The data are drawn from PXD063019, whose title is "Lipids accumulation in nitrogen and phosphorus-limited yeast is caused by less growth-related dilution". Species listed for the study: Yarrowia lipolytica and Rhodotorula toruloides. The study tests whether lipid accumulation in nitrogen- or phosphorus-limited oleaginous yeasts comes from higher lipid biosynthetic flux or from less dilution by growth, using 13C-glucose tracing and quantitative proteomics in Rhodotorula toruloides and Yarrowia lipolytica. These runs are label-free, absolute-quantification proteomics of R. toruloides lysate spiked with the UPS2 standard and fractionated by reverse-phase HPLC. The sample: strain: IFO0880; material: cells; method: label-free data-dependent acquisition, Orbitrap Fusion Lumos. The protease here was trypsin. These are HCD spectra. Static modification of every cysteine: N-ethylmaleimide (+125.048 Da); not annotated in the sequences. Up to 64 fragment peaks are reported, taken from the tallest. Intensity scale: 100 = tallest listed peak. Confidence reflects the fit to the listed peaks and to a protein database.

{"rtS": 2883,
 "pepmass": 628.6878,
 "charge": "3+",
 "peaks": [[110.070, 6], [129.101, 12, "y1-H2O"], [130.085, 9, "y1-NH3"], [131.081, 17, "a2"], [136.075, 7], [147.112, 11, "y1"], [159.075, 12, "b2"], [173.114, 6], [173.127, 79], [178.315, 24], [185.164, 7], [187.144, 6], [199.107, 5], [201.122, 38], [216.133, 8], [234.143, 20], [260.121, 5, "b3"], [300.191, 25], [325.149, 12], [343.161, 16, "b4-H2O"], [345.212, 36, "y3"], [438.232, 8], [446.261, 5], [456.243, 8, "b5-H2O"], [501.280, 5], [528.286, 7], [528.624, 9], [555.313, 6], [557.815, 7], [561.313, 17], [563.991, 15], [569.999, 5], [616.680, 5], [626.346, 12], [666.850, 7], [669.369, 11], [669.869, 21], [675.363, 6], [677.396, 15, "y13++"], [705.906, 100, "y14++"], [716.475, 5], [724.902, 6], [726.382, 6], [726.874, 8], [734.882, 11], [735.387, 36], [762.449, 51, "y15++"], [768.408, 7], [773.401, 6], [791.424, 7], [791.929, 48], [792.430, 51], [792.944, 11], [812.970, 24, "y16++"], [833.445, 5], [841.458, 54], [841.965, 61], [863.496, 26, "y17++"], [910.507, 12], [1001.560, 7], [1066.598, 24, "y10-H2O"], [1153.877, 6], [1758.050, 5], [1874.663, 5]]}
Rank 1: SATTLGVGISRPSAIQPTK [good]
Modifications: none
Calculated mass: 1883.0476 Da
Error: -3.2 ppm
Cleavages seen: 7 of 18
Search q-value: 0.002
Order not fixed by the main ion series: S1-A2, V7-Q16, P17-T18